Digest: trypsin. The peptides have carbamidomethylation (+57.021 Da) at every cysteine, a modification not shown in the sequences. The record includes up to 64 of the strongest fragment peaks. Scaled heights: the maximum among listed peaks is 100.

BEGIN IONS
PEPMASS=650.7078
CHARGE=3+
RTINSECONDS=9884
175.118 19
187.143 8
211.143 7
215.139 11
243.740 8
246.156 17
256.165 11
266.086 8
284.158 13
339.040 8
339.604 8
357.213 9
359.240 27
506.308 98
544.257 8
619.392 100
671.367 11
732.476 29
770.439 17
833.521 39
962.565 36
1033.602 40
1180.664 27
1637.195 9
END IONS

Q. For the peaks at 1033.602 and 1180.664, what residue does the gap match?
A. The interval measures 147.062 and matches phenylalanine (F), residue mass 147.068.

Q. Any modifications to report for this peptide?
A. None.

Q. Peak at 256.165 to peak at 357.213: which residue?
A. The spacing of 101.048 matches threonine (T), whose residue mass is 101.048.

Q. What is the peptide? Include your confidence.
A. {"AALTSLNVFAETLLFLAR": "99%"}

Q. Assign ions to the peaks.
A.
ion	m/z
y1	175.12
int(LT-CO)	187.14
int(LT)	215.14
y2	246.16
b3	256.17
b4	357.21
y3	359.24
y4	506.31
y5	619.39
b7	671.37
y6	732.48
b8	770.44
y7	833.52
y8	962.57
y9	1033.60
y10	1180.66

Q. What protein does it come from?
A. (thale cress) hypothetical protein (AT9943_LOCUS17649, A0A7G2F699), residues 1488 to 1505; it is shared, with other genes numbering 5.

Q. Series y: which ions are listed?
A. y1, y2, y3, y4, y5, y6, y7, y8, y9 and y10.

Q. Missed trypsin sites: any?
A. No site was missed.

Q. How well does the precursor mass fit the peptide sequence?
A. The calculated m/z comes out at 650.7068, for an error of +1.5 ppm.